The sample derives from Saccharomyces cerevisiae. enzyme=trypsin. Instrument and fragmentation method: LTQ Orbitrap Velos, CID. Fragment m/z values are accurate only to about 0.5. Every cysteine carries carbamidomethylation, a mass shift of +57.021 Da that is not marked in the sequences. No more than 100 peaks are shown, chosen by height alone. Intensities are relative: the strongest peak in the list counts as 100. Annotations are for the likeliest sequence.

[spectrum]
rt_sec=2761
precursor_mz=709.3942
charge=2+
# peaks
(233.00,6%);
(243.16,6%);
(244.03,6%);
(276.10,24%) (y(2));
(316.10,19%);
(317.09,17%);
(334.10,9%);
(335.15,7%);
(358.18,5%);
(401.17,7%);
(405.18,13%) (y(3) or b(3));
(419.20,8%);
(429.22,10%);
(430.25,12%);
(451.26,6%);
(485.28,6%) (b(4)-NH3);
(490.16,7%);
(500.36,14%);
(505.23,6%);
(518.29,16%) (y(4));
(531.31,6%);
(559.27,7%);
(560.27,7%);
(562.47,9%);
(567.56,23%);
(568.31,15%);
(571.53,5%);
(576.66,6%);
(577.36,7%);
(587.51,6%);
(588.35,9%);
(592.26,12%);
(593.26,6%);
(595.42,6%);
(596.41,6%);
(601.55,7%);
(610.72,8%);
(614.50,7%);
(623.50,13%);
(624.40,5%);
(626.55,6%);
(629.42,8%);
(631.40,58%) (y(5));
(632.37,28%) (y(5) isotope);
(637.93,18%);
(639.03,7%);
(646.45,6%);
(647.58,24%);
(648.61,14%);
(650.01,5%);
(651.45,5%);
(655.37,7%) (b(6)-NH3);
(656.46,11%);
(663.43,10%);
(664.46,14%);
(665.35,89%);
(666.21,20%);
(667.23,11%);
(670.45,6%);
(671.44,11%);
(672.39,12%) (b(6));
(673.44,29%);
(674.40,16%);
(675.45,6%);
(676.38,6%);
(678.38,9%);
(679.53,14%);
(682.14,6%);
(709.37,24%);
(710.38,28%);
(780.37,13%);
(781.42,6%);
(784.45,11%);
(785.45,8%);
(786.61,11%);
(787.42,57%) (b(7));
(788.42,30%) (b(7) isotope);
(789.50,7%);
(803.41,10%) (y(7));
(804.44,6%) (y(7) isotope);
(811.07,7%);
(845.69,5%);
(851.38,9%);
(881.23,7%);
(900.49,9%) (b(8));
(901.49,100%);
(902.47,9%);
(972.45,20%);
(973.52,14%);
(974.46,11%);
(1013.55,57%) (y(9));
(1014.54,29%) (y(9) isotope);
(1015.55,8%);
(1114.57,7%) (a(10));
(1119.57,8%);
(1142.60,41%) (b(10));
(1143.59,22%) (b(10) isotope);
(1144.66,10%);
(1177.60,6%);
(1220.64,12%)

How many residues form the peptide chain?
Length: 12 residues.

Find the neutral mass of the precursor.
It is 1416.774 Da, since (m/z − 1.00728) × 2 gives that value.

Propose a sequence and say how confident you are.
#1 FTRPLGDLIETR: firm